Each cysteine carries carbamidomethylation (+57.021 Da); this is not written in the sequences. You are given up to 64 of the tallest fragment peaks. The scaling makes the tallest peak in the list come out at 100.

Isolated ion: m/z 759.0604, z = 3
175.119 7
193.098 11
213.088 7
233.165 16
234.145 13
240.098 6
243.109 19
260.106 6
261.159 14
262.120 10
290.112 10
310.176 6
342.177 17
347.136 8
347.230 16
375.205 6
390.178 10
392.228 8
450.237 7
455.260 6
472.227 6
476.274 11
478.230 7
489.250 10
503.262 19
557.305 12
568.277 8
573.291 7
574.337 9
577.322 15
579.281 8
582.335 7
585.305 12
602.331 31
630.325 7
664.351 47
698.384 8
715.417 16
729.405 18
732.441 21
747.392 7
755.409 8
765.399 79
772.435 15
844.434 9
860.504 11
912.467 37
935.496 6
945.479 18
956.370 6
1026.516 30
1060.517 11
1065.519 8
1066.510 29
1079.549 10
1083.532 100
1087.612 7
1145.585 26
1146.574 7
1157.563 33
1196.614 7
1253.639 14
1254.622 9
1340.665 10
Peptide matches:
#1 LFNQVIGYSGIGNFTSTELSK (confidence 99%)
PTMs: none
Formula: C103H159N25O33
Theoretical neutral mass: 2274.1532 Da
Precursor mass error: +2.7 ppm
Share of listed intensity explained: 68%
Bonds covered: 18 of 20
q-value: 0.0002
Protein match: Peptidase, M16 family (PBR_1208, D8DZ96)
Location: 574-594
Organism: Segatella baroniae
Measured neutral mass: 2274.159 Da
Stretches of unproven order: L1-F2, S20-K21
Fragment annotation:
a2 233.165
y2 234.145
int(NQ) 243.109
b2 261.159
int(FN) 262.120
int(NQV) 342.177
y3 347.230
b3 375.205
int(FNQ) 390.178
int(NQVI) 455.260
y4 476.274
int(FNQV) 489.250
b4 503.262
a5 574.337
y5 577.322
b5-NH3 585.305
b5 602.331
y6 664.351
b6-NH3 698.384
b6 715.417
y7-H2O 747.392
b7-NH3 755.409
y7 765.399
b7 772.435
y8 912.467
b8 935.496
y9 1026.516
y10-H2O 1065.519
y10-NH3 1066.510
b10 1079.549
y10 1083.532
y11 1196.614
y12 1253.639
y13 1340.665

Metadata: The analysed material came from Segatella baroniae B14. Prevotella bryantii B14 was grown anaerobically with or without monensin (ethanol vehicle control) and sampled over 72 h for label-free proteomics. The design compares monensin-treated and control cultures across time points, with triplicate cultures. The protein sample was treated with trypsin for digestion. Spectra from Q Exactive HF, fragmentation method HCD.